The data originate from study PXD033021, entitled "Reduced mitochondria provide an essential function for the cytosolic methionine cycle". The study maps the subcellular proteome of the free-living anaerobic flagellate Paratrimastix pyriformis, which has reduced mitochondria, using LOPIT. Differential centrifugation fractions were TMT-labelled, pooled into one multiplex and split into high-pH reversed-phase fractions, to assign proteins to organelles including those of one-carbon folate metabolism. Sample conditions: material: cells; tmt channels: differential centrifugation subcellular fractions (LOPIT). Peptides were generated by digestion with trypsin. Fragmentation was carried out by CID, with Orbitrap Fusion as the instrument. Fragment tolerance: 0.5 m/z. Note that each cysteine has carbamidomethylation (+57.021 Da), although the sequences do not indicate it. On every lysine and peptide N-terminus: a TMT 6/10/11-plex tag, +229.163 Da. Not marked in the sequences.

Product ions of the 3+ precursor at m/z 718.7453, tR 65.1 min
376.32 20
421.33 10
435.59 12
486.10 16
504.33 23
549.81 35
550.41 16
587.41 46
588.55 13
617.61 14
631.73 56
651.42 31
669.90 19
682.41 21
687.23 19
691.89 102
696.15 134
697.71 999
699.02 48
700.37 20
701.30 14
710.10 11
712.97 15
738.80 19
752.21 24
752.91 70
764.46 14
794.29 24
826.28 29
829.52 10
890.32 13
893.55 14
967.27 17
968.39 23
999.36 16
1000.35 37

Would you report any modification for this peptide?
Yes - oxidation on M11.

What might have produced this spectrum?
{"KGPGATQYEIM[Oxidation]QK": 0.99}

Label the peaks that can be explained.
376.32 = y1; 504.33 = y2; 651.42 = y3; 587.41 = b1; 549.81 = b7++; 696.15 = b9++; 826.28 = b11++; 588.55 = b1 isotope

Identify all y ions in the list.
y1, y2 and y3.

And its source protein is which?
leucine--tRNA ligase (PAPYR_1880, A0ABQ8URH5), residues 163 to 175.